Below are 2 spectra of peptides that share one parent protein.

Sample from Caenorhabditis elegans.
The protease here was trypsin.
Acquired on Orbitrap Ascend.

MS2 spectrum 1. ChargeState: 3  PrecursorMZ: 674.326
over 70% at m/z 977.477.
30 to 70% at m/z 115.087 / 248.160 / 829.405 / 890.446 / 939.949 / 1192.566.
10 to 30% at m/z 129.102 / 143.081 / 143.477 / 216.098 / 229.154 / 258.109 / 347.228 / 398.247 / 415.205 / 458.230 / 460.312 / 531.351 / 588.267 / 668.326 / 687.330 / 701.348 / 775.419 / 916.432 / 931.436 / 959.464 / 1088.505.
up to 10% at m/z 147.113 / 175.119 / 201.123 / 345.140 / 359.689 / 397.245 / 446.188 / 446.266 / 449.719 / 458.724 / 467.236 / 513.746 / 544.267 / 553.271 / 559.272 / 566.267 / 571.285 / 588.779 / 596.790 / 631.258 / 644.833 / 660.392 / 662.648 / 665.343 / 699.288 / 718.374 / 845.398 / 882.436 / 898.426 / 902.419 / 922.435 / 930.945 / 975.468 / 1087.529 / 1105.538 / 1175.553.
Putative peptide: AAN(+0.98)SKDIQSQSDDEALVTK 0.99
Labelled peaks: a2 (115.087) | y1-H2O (129.102) | b2 (143.081) | y1 (147.113) | int(VT) (201.123) | int(QS) (216.098) | y2 (248.160) | b3 (258.109) | b4 (345.140) | y3 (347.228) | b8++ (415.205) | int(N(+0.98)SKD) (446.188) | b9-H2O++ (449.719) | b9++ (458.724) | y4 (460.312) | b10-H2O++ (513.746) | y5 (531.351) | y10-H2O++ (544.267) | y10++ (553.271) | b11++ (566.267) | b6 (588.267) | y11++ (596.790) | y6 (660.392) | prec-H2O+++ (668.326) | b7 (701.348) | y7 (775.419) | b8 (829.405) | y16++ (882.436) | y8 (890.446) | b9-H2O (898.426) | b9 (916.432) | y17-H2O++ (930.945) | y17-NH3++ (931.436) | y17++ (939.949) | y9-H2O (959.464) | y18++ (975.468) | y9 (977.477) | y10-H2O (1087.529) | y10-NH3 (1088.505) | y10 (1105.538) | y11-NH3 (1175.553) | y11 (1192.566)

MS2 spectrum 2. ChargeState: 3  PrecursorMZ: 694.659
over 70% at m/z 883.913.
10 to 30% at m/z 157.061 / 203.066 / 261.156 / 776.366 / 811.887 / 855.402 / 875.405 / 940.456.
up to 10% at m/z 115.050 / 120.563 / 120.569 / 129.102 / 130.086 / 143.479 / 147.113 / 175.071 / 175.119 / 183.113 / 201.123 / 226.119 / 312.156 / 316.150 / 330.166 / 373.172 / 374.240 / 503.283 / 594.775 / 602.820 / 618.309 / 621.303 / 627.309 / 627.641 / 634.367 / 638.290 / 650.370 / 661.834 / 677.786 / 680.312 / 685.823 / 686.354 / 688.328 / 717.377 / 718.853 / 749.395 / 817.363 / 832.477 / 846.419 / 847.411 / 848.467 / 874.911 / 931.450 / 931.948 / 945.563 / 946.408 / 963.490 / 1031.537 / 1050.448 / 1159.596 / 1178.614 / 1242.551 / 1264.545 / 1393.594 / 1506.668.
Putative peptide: SDIGSADNYQK(+57.02)EVDEINK 0.90
Labelled peaks: y1-H2O (129.102) | y1-NH3 (130.086) | y1 (147.113) | a2 (175.071) | b2 (203.066) | y2 (261.156) | b3 (316.150) | b4 (373.172) | y3 (374.240) | y4 (503.283) | y5 (618.309) | y16+++ (627.309) | y16+++ isotope (627.641) | y10++ (661.834) | y6 (717.377) | y11++ (718.853) | y12++ (776.366) | y13++ (811.887) | y7 (846.419) | y14++ (855.402) | y15-H2O++ (874.911) | y15-NH3++ (875.405) | y15++ (883.913) | y16-H2O++ (931.450) | y16-NH3++ (931.948) | y16++ (940.456) | y8 (1031.537) | y9 (1159.596)

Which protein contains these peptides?
Mitotic chromosome and X-chromosome-associated protein mix-1 (mix-1, Q09591).

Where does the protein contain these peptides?
AANSKDIQSQSDDEALVTK (356-374), SDIGSADNYQKEVDEINK (445-462).

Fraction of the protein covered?
3% coverage, from 37 of 1244 residues.